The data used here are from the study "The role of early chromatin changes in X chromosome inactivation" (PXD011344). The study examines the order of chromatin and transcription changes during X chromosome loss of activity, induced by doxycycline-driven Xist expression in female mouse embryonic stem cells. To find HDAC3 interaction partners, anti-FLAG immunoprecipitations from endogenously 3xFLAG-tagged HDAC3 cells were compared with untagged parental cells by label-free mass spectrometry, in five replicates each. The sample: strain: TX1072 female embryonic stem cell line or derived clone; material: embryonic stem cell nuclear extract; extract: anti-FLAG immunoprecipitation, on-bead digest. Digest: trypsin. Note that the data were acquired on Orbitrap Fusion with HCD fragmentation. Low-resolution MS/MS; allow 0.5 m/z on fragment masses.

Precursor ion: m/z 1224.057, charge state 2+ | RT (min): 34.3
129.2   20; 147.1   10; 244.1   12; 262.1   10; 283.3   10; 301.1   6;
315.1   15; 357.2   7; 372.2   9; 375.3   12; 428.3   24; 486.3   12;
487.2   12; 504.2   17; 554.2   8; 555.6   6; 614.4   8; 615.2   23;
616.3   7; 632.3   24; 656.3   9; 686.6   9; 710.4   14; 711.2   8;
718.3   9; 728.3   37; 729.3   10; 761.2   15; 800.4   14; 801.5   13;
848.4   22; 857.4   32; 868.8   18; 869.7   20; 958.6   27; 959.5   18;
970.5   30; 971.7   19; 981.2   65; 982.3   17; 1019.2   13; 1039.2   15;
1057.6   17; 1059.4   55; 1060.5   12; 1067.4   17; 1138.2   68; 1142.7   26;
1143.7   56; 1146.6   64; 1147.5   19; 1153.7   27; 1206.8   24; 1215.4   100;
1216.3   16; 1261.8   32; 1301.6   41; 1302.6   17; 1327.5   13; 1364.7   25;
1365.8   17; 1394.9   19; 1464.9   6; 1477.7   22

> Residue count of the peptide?
A total of 23 residues.

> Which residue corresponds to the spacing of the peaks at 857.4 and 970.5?
The gap equals 113.1 and corresponds to leucine or isoleucine (L/I), which has a residue mass of 113.1.

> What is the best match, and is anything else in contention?
GDAAGDKLELSEDSPNSEQELDK (99%)

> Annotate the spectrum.
129.2	y1-18
147.1	y1
244.1	b3 or y2-18
262.1	y2
315.1	b4
357.2	y3-18
372.2	b5
375.3	y3
486.3	y4-18
504.2	y4
615.2	b7
616.3	b7 iso1
632.3	y5
710.4	b8-18
728.3	b8
729.3	b8 iso1
761.2	y6
800.4	b16^2+
848.4	y7
857.4	b9
970.5	b10
981.2	y17^2+
1057.6	b11
1059.4	y9
1060.5	y9 iso1
1138.2	y21^2+
1146.6	y10
1147.5	y10 iso1
1215.4	precursor-18^2+
1301.6	b13
1302.6	b13 iso1
1477.7	y13

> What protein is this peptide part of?
Sickle tail protein (Skt, A2AQ25), residues 1022 to 1044; number of other genes with the same peptide: 1.

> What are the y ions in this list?
y1, y2, y3, y4, y5, y6, y7, y9, y10, y13, y17 and y21.